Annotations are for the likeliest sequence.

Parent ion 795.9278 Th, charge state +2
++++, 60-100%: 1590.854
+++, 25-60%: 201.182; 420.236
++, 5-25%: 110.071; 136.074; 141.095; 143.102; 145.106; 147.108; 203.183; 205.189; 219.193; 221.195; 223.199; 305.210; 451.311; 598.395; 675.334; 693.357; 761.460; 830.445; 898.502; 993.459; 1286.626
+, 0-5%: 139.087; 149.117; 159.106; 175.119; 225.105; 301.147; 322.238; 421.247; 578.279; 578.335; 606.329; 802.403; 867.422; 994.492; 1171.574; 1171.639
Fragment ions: 451.311: y1 +K(itraq8), 598.395: y2 +F, 761.460: y3 +Y, 898.502: y4 +H, 1171.639: y6 +WS, 420.236: b1 +(itraq8)-D, 606.329: b2 +W, 693.357: b3 +S, 993.459: b5 +HY, 675.334: b3-H2O, 578.335: a2, 110.071: imm. H, 136.074: imm. Y
Interpretation: (itraq8)-DWSHYFK(itraq8)
How sure: 0.99
PTMs: an iTRAQ 8-plex tag on the N-terminus and an iTRAQ 8-plex tag on K7
Error: -2.6 ppm
Explained intensity: 29%
Bonds covered: 6 of 6
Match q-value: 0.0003
Protein: Keratin, type I cytoskeletal 18 (KRT18, P05783)
Protein positions: 125-131
Precursor neutral mass: 1589.841 Da
Order not shown by the fragments: none

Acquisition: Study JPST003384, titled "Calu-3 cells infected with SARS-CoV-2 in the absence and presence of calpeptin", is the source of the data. Species sampled: Homo sapiens. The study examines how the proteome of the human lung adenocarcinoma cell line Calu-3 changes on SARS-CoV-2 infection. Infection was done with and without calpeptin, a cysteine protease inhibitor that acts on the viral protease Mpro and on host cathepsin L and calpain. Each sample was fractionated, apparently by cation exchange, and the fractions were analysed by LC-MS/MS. The proteins had been digested by trypsin. Mass spectrometer used: TripleTOF 5600.